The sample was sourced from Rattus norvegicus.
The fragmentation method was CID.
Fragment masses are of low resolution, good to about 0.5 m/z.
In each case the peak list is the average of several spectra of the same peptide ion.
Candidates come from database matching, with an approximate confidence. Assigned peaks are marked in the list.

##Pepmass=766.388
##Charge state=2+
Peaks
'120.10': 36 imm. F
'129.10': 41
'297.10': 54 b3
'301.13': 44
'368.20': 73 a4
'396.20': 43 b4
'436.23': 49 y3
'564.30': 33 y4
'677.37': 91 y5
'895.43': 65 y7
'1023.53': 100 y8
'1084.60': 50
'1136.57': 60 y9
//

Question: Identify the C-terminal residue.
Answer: R, arginine.

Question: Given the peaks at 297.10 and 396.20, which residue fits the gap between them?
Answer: The residue mass of valine (V) is 99.07, which matches the gap of 99.10.

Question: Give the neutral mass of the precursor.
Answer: 1530.761 Da, from (m/z − 1.00728) × 2.

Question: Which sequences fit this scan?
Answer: {"Q[-17.0265]QGVLQSMLQNFR": 0.99}

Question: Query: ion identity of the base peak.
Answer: For m/z 1023.53, the assignment is y8: the last 8 residues (QSMLQNFR), charge 1+.